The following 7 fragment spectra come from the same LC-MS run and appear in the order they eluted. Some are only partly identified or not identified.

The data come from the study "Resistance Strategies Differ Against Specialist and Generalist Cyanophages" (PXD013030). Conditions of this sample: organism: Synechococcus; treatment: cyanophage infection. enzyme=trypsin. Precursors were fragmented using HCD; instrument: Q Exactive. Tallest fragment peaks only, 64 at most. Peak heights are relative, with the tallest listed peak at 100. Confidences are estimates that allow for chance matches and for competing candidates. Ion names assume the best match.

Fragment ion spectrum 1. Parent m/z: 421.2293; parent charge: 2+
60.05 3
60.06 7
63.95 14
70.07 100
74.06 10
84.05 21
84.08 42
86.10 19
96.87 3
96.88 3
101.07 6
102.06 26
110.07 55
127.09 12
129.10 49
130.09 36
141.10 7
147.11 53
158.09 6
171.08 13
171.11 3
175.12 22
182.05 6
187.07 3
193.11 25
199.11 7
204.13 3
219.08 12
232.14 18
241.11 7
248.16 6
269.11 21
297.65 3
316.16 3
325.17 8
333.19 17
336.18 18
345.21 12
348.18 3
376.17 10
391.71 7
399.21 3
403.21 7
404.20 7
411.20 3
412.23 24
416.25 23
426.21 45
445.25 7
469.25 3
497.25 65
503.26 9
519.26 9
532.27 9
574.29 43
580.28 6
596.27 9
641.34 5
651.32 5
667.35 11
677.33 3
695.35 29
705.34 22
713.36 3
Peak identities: imm P (70.07), imm T (74.06), imm K-NH3 (84.08), y1-H2O (129.10), y1-NH3 (130.09), y1 (147.11), y2 (248.16), b5(2+) (297.65), y3 (345.21), b6(2+) (348.18), parent-H2O(2+) (412.23), y4 (416.25), b3 (426.21), a4 (469.25), b4 (497.25), a6 (667.35), b6-H2O (677.33), b6 (695.35)
Putative peptide: [Carbamidomethyl]-RPDAPTK, 30%; else RPD[Carbamidomethyl]APTK, 15%; else anything else, 55%
The fragments leave the site open.
Neutral mass: 840.444 Da

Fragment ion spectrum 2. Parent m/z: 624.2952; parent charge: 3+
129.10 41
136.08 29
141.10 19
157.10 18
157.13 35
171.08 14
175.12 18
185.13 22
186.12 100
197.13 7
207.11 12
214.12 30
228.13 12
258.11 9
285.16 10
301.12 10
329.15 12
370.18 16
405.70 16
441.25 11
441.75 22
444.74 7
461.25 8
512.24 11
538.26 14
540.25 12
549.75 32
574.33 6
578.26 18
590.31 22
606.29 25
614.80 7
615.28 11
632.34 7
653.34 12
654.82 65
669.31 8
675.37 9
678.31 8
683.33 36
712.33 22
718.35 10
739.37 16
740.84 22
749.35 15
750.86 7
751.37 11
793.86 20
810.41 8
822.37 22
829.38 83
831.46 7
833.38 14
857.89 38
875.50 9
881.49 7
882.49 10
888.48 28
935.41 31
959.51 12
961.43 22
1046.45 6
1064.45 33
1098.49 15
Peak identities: imm Y (136.08), y1 (175.12), a2 (186.12), b2 (214.12), internal QE (258.11), b3 (285.16), internal QEA (329.15), y5 (461.25), y10(2+) (549.75), y11(2+) (606.29), y12(2+) (654.82), y13(2+) (712.33), y7 (718.35), y14(2+) (793.86), y15(2+) (829.38), y8 (833.38), y9 (961.43), y10 (1098.49)
Putative peptide: [Carbamidomethyl]-GVAYDPIHQDQEATGGR, 45%; else GVAYD[Carbamidomethyl]PIHQDQEATGGR, 10%; else anything else, 45%
The fragments leave the site open.
Neutral mass: 1869.864 Da

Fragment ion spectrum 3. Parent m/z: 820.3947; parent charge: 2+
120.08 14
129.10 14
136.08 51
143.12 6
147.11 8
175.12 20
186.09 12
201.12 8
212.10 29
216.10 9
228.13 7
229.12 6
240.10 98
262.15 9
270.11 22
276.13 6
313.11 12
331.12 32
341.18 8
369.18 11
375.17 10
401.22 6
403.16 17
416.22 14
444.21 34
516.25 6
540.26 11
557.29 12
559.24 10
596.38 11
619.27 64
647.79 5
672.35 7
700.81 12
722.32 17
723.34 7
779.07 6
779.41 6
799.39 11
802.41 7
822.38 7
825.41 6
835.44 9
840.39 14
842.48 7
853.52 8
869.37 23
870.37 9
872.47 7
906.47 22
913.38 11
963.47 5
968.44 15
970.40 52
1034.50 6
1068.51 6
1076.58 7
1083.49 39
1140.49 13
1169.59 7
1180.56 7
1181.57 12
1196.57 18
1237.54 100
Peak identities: imm Y (136.08), y1 (175.12), b2 (216.10), internal LGG (228.13), b3-H2O (313.11), b3 (331.12), a4 (416.22), b4 (444.21), y4 (540.26), b5 (557.29), y8 (913.38), y9 (970.40), y10 (1083.49), y11 (1196.57)
Putative peptide: [Carbamidomethyl]-GTDIILGGNSDYMAR, 70%; else anything else, 30%
Neutral mass: 1638.775 Da

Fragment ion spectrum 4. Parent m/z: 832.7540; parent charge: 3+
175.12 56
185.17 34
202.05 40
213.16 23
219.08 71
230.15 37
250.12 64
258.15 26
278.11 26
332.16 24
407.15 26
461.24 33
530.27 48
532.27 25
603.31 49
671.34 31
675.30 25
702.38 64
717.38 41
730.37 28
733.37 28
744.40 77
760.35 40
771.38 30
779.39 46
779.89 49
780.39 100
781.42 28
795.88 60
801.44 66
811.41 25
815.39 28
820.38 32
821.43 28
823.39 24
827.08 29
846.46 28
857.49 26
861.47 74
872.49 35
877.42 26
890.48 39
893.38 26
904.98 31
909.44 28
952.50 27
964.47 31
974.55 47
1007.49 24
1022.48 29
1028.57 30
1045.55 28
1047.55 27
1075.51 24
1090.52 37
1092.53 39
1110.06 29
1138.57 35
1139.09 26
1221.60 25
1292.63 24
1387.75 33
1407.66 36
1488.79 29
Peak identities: y1 (175.12), a2 (250.12), b2 (278.11), b3 (407.15), y5 (530.27), y13(2+) (717.38), y7 (744.40), y14(2+) (781.42), b13(2+) (820.38), parent-NH3(3+) (827.08), y8 (857.49), y17(2+) (952.50), y18(2+) (1045.55), y10-NH3 (1092.53), y19(2+) (1110.06)
Putative peptide: [Carbamidomethyl]-GYEWDNIKPQVDHITLPSGNR, 35%; else anything else, 65%
Neutral mass: 2495.240 Da

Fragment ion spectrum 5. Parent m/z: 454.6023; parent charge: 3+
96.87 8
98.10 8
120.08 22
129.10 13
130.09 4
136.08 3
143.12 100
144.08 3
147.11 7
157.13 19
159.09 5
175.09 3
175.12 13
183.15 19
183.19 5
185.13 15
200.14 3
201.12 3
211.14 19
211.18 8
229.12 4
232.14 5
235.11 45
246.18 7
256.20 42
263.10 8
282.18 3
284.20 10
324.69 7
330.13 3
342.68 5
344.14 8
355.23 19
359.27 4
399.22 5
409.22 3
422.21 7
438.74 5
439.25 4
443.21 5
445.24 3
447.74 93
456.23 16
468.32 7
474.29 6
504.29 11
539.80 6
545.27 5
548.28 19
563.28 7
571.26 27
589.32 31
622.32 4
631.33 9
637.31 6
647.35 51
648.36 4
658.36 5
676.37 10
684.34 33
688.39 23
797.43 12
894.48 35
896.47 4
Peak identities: a1 (143.12), internal IA-CO (157.13), y1 (175.12), internal LP-CO (183.15), internal IA (185.13), internal LD-CO (201.12), internal LP (211.14), internal LD (229.12), y2 (232.14), a2 (256.20), internal ALP (282.18), b2 (284.20), y6(2+) (342.68), b3 (355.23), y7(2+) (399.22), y8-H2O(2+) (438.74), y8(2+) (447.74), y4 (456.23), b4 (468.32), y9(2+) (504.29), y10(2+) (539.80), y5 (571.26), y6 (684.34), y7 (797.43), y8 (894.48)
Putative peptide: [Carbamidomethyl]-IIALPLLDSHGR, 70%; else anything else, 30%
Neutral mass: 1360.785 Da

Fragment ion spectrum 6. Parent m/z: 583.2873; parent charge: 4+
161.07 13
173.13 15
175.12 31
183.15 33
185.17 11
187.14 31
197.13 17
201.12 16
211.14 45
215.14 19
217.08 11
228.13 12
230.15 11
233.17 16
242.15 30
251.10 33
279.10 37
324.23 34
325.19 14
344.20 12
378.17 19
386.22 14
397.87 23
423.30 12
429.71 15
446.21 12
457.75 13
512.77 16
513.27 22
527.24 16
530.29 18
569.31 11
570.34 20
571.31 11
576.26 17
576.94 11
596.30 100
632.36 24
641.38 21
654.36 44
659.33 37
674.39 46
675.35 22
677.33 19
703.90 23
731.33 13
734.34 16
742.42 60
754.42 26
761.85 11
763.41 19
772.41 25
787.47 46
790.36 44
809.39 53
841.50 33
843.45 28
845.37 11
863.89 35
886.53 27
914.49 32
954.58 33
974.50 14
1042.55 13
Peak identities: y1 (175.12), b3 (242.15), y10(3+) (397.87), y7(2+) (429.71), y14(3+) (527.24), y15(3+) (576.26), y10(2+) (596.30), y13(2+) (761.85), y14(2+) (790.36), y15(2+) (863.89)
Putative peptide: GALFTLFGSEDPHVPAEDRDR selected as M+1, 90%
Monoisotopic mass: 2328.1135 Da
Share of listed intensity explained: 21%
Neutral mass: 2329.120 Da (M+1 peak)

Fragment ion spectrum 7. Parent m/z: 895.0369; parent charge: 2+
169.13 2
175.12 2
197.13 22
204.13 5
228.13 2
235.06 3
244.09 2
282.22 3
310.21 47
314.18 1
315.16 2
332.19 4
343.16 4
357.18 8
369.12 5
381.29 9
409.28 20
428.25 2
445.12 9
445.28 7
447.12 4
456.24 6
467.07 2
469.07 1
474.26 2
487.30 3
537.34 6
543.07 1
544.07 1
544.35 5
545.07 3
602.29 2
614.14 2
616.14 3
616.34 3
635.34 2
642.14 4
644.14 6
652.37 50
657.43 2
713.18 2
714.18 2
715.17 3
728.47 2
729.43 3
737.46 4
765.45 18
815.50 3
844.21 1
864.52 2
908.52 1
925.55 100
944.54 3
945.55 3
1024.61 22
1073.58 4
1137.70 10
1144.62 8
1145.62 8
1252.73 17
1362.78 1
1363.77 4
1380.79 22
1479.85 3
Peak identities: a2 (169.13), y1 (175.12), b2 (197.13), internal VQ (228.13), internal QD (244.09), a3 (282.22), b3 (310.21), internal VQD (343.16), internal QDL (357.18), a4 (381.29), b4 (409.28), internal LVQD (456.24), y4 (487.30), b5 (537.34), y5 (616.34), b6-NH3 (635.34), b6 (652.37), y6 (729.43), a7 (737.46), b7 (765.45), b8 (864.52), y8-NH3 (908.52), y8 (925.55), b9-NH3 (944.54), b9-NH3 M+1 (945.55), y9 (1024.61), y10 (1137.70), y11 (1252.73), y12-H2O (1362.78), y12-NH3 (1363.77), y12 (1380.79), y13 (1479.85)
Putative peptide: [Delta:H(2)C(2)]-IGLVQDLVPVLEQIAR, 90%
Monoisotopic mass: 1788.0509 Da
Share of listed intensity explained: 79%
Neutral mass: 1788.059 Da